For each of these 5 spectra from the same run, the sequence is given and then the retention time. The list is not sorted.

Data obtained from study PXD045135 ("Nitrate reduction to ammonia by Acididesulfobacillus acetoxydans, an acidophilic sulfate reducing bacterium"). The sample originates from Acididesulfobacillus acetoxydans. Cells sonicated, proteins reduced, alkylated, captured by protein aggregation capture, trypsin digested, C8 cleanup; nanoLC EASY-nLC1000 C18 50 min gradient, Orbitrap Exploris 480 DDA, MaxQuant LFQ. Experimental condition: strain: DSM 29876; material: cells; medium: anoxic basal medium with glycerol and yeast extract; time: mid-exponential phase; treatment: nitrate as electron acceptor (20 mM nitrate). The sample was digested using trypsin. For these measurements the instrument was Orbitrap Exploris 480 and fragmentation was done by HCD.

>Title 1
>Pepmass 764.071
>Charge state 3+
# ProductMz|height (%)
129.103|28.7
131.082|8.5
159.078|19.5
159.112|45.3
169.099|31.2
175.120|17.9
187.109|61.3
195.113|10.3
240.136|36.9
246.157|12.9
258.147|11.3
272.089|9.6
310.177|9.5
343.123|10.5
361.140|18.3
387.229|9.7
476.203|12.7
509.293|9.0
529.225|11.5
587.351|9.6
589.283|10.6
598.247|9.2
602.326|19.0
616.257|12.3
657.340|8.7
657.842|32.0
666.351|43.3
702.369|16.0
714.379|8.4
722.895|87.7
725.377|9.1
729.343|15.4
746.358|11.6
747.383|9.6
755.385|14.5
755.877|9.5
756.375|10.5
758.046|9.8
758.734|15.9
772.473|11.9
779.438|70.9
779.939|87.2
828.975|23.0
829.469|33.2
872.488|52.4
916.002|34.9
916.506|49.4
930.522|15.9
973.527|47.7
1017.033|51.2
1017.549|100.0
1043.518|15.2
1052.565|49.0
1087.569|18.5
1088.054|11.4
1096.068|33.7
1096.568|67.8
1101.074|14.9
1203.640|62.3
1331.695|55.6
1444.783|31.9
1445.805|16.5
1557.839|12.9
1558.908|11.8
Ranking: {"VSASDSSVLIQGESGTGKELVAR": 0.99}
Peaks accounted for: 175.120 y1; 246.157 y2; 587.351 y5; 772.473 y7; 509.293 y10++; 1203.640 y12; 602.326 y12++; 1331.695 y13; 666.351 y13++; 1444.783 y14; 722.895 y14++; 779.438 y15++; 828.975 y16++; 872.488 y17++; 916.002 y18++; 973.527 y19++; 1017.033 y20++; 1052.565 y21++; 1096.068 y22++; 187.109 b2; 258.147 b3; 1087.569 b11; 657.340 y13-H2O++; 657.842 y13-NH3++; 714.379 y14-NH3++; 169.099 b2-H2O; 240.136 b3-H2O; 529.225 b6-H2O; 616.257 b7-H2O; 159.112 a2; 131.082 int(SA-CO); 159.078 int(SA); 361.140 int(SASD); 779.939 y15++ isotope; 829.469 y16++ isotope; 916.506 y18++ isotope; 1096.568 y22++ isotope
Retention time: 21.5 min

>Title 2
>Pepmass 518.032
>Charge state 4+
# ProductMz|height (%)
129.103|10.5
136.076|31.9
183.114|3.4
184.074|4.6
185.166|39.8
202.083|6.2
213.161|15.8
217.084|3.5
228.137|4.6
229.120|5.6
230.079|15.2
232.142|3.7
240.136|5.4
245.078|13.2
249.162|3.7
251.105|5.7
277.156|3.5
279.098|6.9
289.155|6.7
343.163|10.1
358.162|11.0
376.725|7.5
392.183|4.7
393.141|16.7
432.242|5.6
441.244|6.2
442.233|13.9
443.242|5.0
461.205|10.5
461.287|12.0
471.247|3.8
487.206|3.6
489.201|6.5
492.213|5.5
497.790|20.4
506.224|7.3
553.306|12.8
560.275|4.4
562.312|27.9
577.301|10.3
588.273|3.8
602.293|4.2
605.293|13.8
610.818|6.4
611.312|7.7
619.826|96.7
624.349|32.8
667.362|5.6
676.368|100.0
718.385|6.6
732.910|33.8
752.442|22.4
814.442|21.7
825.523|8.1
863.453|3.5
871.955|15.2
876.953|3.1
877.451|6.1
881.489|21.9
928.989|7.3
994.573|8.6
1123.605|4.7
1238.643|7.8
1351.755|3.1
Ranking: {"VLNDYLLDELEKYTKRG": 0.99}
Peaks accounted for: 232.142 y2; 461.287 y4; 624.349 y5; 752.442 y6; 376.725 y6++; 881.489 y7; 441.244 y7++; 994.573 y8; 497.790 y8++; 562.312 y9++; 1238.643 y10; 619.826 y10++; 676.368 y11++; 732.910 y12++; 814.442 y13++; 871.955 y14++; 213.161 b2; 442.233 b4; 605.293 b5; 718.385 b6; 432.242 y7-H2O++; 553.306 y9-H2O++; 610.818 y10-H2O++; 611.312 y10-NH3++; 667.362 y11-H2O++; 588.273 b5-NH3; 185.166 a2; 577.301 a5; 202.083 int(ND-CO); 217.084 int(DE-CO); 228.137 int(LN); 229.120 int(LD); 230.079 int(ND); 245.078 int(DE); 249.162 int(YL-CO); 251.105 int(DY-CO); 277.156 int(YL); 279.098 int(DY); 343.163 int(LND); 358.162 int(LDE); 392.183 int(DYL); 393.141 int(NDY); 471.247 int(LLDE); 487.206 int(DELE); 506.224 int(LNDY); 136.076 Y immonium
Retention time: 36.2 min

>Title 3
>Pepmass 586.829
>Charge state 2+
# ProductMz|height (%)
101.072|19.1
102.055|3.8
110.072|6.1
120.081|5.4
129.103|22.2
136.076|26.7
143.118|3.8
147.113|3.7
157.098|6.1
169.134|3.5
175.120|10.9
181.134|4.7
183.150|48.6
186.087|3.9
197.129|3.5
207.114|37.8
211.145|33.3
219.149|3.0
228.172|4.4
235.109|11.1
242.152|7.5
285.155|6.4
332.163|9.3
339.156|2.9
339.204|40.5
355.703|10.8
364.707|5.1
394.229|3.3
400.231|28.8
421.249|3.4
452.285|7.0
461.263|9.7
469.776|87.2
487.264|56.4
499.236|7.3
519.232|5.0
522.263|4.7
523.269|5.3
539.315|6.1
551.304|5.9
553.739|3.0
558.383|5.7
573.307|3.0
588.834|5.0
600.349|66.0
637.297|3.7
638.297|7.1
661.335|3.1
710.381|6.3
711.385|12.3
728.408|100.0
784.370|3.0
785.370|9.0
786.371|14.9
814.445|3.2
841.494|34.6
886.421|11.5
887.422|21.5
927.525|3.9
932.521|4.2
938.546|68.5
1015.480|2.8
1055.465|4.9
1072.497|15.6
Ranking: {"AYPLQLSPAGR": 0.99}
Peaks accounted for: 175.120 y1; 400.231 y4; 487.264 y5; 600.349 y6; 728.408 y7; 364.707 y7++; 841.494 y8; 421.249 y8++; 938.546 y9; 469.776 y9++; 551.304 y10++; 235.109 b2; 332.163 b3; 573.307 b5; 711.385 y7-NH3; 355.703 y7-H2O++; 461.263 y9-NH3++; 207.114 a2; 183.150 int(PL-CO); 211.145 int(PL); 242.152 int(LQ); 339.204 int(PLQ); 452.285 int(PLQL); 101.072 Q immonium; 136.076 Y immonium
Retention time: 21.8 min

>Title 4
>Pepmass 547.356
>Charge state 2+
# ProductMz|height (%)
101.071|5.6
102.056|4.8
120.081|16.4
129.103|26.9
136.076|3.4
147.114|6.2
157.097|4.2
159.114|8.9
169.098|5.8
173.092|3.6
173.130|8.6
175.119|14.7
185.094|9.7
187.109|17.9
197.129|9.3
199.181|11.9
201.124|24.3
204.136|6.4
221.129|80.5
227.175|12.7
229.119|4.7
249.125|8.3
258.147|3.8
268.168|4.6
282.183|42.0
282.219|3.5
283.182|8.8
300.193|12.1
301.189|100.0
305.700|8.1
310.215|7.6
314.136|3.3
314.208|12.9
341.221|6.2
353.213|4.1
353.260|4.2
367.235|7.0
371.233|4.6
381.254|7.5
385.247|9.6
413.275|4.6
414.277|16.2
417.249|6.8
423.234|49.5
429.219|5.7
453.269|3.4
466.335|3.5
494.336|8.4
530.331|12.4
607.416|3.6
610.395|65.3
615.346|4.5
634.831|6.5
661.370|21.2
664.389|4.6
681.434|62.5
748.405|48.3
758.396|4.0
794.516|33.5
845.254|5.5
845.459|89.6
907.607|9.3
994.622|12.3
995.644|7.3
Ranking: {"VSLLAPVLPGK": 0.99}
Peaks accounted for: 147.114 y1; 204.136 y2; 301.189 y3; 414.277 y4; 610.395 y6; 305.700 y6++; 681.434 y7; 341.221 y7++; 794.516 y8; 907.607 y9; 187.109 b2; 300.193 b3; 413.275 b4; 129.103 y1-H2O; 169.098 b2-H2O; 282.183 b3-H2O; 159.114 a2; 173.130 int(SL-CO); 197.129 int(PV); 199.181 int(LL-CO); 201.124 int(SL); 227.175 int(LL); 268.168 int(APV); 310.215 int(PVL); 314.208 int(SLL); 367.235 int(VLPG); 381.254 int(LAPV); 385.247 int(SLLA)
Probable second peptide in the scan: TFPSMLIER/2 at m/z 547.29, with 175.119 y1; 249.125 b2; 417.249 y3; 530.331 y4; 661.370 y5; 748.405 y6; 845.459 y7
Retention time: 28.3 min

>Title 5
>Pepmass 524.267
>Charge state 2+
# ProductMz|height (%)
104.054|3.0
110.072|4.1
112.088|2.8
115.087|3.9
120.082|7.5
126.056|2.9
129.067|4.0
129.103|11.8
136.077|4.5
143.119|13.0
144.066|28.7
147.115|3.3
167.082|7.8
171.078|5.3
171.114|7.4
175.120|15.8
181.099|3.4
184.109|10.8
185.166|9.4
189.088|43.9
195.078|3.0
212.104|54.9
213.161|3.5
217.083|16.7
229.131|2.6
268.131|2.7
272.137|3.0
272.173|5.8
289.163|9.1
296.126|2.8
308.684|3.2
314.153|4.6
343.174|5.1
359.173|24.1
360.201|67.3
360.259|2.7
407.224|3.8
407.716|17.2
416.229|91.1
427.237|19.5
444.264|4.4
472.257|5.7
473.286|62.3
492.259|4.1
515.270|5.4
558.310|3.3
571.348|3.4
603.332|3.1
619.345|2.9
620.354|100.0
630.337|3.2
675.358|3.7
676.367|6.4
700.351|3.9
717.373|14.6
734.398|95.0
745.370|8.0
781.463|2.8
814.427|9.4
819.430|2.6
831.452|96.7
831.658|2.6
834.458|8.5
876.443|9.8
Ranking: {"DTPNFIANR": 0.99}
Peaks accounted for: 175.120 y1; 289.163 y2; 360.201 y3; 473.286 y4; 620.354 y5; 734.398 y6; 831.452 y7; 416.229 y7++; 217.083 b2; 272.137 y2-NH3; 343.174 y3-NH3; 603.332 y5-NH3; 717.373 y6-NH3; 814.427 y7-NH3; 407.716 y7-NH3++; 296.126 b3-H2O; 189.088 a2; 184.109 int(PN-CO); 212.104 int(PN); 359.173 int(PNF); 472.257 int(PNFI); 112.088 R-NH3 immonium; 120.082 F immonium
Retention time: 17.9 min